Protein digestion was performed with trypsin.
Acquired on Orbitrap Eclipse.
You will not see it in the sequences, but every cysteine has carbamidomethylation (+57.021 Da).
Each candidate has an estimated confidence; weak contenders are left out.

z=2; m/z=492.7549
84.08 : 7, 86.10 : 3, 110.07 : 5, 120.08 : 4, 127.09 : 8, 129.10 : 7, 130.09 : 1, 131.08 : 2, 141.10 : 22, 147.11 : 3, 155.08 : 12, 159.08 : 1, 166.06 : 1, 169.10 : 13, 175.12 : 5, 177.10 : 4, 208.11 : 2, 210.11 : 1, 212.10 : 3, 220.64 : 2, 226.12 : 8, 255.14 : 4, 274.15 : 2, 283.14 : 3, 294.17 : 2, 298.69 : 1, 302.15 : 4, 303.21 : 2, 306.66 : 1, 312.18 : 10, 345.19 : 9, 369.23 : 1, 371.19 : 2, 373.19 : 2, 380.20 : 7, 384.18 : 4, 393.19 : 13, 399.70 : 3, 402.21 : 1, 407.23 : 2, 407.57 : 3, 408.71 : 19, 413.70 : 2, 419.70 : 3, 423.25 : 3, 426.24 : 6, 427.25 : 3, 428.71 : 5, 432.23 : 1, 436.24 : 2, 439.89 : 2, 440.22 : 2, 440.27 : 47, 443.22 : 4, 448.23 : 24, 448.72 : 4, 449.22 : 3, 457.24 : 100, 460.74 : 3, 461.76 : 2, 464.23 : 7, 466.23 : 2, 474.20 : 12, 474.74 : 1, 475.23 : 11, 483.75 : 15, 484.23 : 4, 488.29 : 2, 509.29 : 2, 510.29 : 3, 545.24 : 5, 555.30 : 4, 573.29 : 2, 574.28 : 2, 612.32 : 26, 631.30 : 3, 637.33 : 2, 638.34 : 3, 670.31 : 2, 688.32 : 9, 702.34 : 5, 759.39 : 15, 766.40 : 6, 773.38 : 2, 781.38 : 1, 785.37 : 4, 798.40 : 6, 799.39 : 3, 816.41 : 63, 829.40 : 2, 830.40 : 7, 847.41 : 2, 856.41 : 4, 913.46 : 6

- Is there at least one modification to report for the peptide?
  Modifications to report: none.

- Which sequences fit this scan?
  APGFGDHRK
Assignment confidence: 99%
Other possibilities: none found

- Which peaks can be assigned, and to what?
  457.24 is y8 2+, 816.41 is y7, 440.27 is y3, 612.32 is y5, 448.23 is y8-H2O 2+, 141.10 is a2, 408.71 is y7 2+, 483.75 is precursor-H2O 2+, 759.39 is y6, 169.10 is b2, 155.08 is internal-PG, 474.20 is internal-PGFGD, 345.19 is a4, 226.12 is b3, 127.09 is internal-PG-CO, 380.20 is y6 2+, 129.10 is y1-H2O, 84.08 is Imm-K-NH3, 913.46 is y8, 798.40 is y7-H2O, 545.24 is b6, 110.07 is Imm-H, 555.30 is y4, 448.72 is y8-NH3 2+, 120.08 is Imm-F, 302.15 is internal-PGF, 399.70 is y7-H2O 2+, 799.39 is y7-NH3, 423.25 is y3-NH3, 419.70 is b8 2+, 147.11 is y1, 371.19 is y6-H2O 2+, 294.17 is internal-HR, 303.21 is y2, 373.19 is b4, 208.11 is b3-H2O, 130.09 is y1-NH3, 306.66 is y5 2+

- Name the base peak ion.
  m/z 457.24 is due to y8 2+, that is, the last 8 residues (PGFGDHRK), charge 2+.